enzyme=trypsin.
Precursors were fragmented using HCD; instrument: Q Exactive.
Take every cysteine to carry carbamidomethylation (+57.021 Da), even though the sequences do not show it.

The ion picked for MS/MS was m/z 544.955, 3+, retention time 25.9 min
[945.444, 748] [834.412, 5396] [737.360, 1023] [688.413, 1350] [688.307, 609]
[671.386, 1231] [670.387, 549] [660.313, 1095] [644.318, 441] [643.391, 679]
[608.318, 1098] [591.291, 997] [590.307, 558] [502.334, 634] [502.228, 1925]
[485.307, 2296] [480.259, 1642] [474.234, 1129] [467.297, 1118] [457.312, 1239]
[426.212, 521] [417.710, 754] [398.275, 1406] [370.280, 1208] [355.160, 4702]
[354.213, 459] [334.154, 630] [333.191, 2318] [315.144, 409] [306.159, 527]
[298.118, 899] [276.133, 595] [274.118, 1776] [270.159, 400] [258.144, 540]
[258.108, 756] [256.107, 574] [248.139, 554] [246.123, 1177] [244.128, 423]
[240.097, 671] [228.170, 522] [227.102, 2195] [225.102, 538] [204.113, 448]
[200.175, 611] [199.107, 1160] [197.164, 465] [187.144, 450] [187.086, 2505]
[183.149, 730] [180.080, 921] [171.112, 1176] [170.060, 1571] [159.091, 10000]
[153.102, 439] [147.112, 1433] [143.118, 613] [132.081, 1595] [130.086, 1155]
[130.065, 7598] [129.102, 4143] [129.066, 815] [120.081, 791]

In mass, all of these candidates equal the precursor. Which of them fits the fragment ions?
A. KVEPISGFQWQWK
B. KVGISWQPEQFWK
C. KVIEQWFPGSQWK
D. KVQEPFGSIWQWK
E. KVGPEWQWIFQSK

B.

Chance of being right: 0.99
Peak assignments: 147.112 = y1, 333.191 = y2, 480.259 = y3, 608.318 = y4, 737.360 = y5, 834.412 = y6, 417.710 = y6++, 228.170 = b2, 398.275 = b4, 485.307 = b5, 671.386 = b6, 129.102 = y1-H2O, 130.086 = y1-NH3, 590.307 = y4-H2O, 591.291 = y4-NH3, 945.444 = y7-NH3, 467.297 = b5-H2O, 200.175 = a2, 370.280 = a4, 457.312 = a5, 643.391 = a6, 258.144 = int GIS, 355.160 = int QPE, 502.228 = int PEQF, 688.307 = int PEQFW, 120.081 = Imm-F, 159.091 = Imm-W